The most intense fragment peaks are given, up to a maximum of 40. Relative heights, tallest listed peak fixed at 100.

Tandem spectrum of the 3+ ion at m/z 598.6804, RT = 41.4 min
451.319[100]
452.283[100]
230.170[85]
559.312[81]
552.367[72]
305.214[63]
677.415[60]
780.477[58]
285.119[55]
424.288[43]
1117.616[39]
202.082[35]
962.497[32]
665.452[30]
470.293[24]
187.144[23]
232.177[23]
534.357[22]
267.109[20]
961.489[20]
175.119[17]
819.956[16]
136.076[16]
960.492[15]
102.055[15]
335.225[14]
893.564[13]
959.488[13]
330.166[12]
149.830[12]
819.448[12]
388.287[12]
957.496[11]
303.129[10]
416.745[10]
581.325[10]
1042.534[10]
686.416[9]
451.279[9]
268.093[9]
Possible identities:
  [TMTpro]-ERIEAVDPEK[TMTpro] | 90%
Modified residues: a TMTpro tag on the N-terminus and a TMTpro tag on K10 | Precursor mass error: +0.8 ppm | Backbone bonds with an ion: 3 of 9 | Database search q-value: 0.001 | Precursor neutral mass: 1793.019 Da | Residues whose order the peaks leave open: E1-E4, A5-D7, P8-E9
Marked peaks:
ion	m/z
y1	451.319
y3	677.415
b4 2+	416.745
b7	1117.616
b7 2+	559.312
b3-NH3	686.416
E immonium	102.055
tag ion	305.214

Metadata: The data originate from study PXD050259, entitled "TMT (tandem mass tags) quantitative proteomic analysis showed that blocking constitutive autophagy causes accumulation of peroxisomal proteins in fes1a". The sample derives from Arabidopsis thaliana. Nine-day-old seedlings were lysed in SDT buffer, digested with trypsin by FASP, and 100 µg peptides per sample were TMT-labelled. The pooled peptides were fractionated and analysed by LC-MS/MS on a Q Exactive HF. Sample conditions: material: seedlings; medium: MS solid medium. The enzyme used for digestion was trypsin. Spectra from Q Exactive HF, fragmentation method HCD.